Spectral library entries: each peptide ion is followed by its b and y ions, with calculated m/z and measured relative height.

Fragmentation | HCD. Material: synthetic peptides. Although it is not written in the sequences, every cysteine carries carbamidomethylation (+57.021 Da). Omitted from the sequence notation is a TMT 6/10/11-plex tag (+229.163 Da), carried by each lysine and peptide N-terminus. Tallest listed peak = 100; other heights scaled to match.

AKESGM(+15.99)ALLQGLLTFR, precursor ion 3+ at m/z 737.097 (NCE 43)
175.119=100 "y1"
466.284=81 "b5^2+"
706.425=60 "y6"
539.802=50 "b6^2+"
575.321=50 "b7^2+"
394.258=47 "b3^2+"
834.483=45 "y7"
947.567=38 "y8"
301.207=33 "b1"
322.187=29 "y2"
437.774=29 "b4^2+"
631.863=26 "b8^2+"
536.319=24 "y4"
423.235=22 "y3"
1131.688=21 "y10"
329.736=17 "b2^2+"
688.405=16 "b9^2+"
1060.651=16 "y9"
649.403=10 "y5"
931.561=9 "b5"
780.945=7 "b11^2+"
752.434=5 "b10^2+"
787.508=5 "b3"
658.465=3 "b2"
944.553=3 "b14^2+"
874.540=2 "b4"
1078.597=2 "b6"

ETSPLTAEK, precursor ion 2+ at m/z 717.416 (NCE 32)
547.292=100 "b3"
887.540=97 "y6"
359.213=94 "b1"
376.276=83 "y1"
460.260=59 "b2"
1075.620=45 "y8"
677.403=40 "y4"
576.355=38 "y3"
974.572=31 "y7"
505.318=30 "y2"
1058.557=30 "b8"
757.429=28 "b5"
858.477=20 "b6"
929.514=15 "b7"
790.487=9 "y5"
444.274=6 "y6^2+"
644.345=4 "b4"

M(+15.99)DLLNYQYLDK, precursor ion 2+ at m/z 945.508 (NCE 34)
376.276=100 "y1"
767.450=23 "y4"
491.303=22 "y2"
604.387=17 "y3"
492.233=16 "b2"
895.509=16 "y5"
1172.615=14 "y7"
1058.572=13 "y6"
605.317=9 "b3"
1398.783=9 "y9"
832.444=8 "b5"
1285.699=8 "y8"
377.206=6 "b1"
718.401=6 "b4"
1123.566=5 "b7"
995.507=3 "b6"
1513.810=3 "y10"
1514.740=3 "b10"

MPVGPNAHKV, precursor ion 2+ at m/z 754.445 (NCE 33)
361.211=100 "b1"
574.343=79 "y9^2+"
1147.678=77 "y9"
951.557=30 "y7"
695.905=25 "b9^2+"
557.332=20 "b3"
475.344=19 "y2"
476.282=16 "y7^2+"
614.353=16 "b4"
894.536=16 "y6"
612.403=14 "y3"
896.486=9 "b7"
683.440=8 "y4"
1033.545=8 "b8"
447.772=6 "y6^2+"
458.263=6 "b2"
825.449=4 "b6"

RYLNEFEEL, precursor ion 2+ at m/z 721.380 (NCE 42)
453.256=100 "b5^2+"
905.504=34 "b5"
591.311=31 "b7^2+"
526.790=29 "b6^2+"
388.734=27 "b4^2+"
132.102=21 "y1"
386.271=19 "b1"
776.462=17 "b4"
662.419=9 "b3"
655.833=7 "b8^2+"
1052.573=7 "b6"
1181.615=4 "b7"
549.335=3 "b2"

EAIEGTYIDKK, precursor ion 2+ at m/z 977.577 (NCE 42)
430.250=100 "b2"
359.213=90 "b1"
733.534=60 "y2"
543.334=36 "b3"
376.276=32 "y1"
672.377=24 "b4"
848.561=19 "y3"
830.446=18 "b6"
729.398=13 "b5"
1221.620=11 "b9"
993.509=9 "b7"
1282.777=7 "y7"
1124.708=6 "y5"
961.645=5 "y4"
1106.593=5 "b8"

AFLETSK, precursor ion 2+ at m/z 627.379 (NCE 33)
301.207=100 "b1"
448.276=78 "b2"
564.355=78 "y3"
693.398=58 "y4"
690.402=53 "b4"
953.551=48 "y6"
561.360=46 "b3"
806.482=44 "y5"
463.308=37 "y2"
376.276=35 "y1"
791.450=16 "b5"
878.482=7 "b6"

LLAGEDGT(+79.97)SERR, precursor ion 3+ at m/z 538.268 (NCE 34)
166.114=100 "y2^2+"
828.466=94 "b6"
274.151=66 "y4^2+"
527.375=43 "b3"
175.119=40 "y1"
584.397=40 "b4"
456.338=36 "b2"
713.440=35 "b5"
343.254=31 "b1"
547.295=10 "y4"
331.220=9 "y2"
230.635=6 "y3^2+"
885.488=5 "b7"
450.682=4 "y7^2+"
460.263=4 "y3"
719.842=4 "b11^2+"

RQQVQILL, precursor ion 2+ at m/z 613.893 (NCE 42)
435.261=100 "b5^2+"
869.515=22 "b5"
491.803=12 "b6^2+"
371.232=10 "b4^2+"
741.457=10 "b4"
713.456=8 "y6"
841.514=8 "y7"
245.186=5 "y2"
386.271=4 "b1"
514.330=4 "b2"
642.388=4 "b3"
548.345=3 "b7^2+"
982.600=3 "b6"
132.102=2 "y1"

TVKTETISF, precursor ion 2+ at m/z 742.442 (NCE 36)
559.845=100 "b6^2+"
509.321=75 "b5^2+"
616.387=36 "b7^2+"
659.903=25 "b8^2+"
331.218=14 "b1"
430.286=11 "b2"
253.118=9 "y2"
444.800=9 "b4^2+"
166.086=6 "y1"
1017.634=5 "b5"
1118.682=5 "b6"
1054.598=4 "y7"
1153.667=4 "y8"
787.544=3 "b3"
888.592=2 "b4"
1231.766=1 "b7"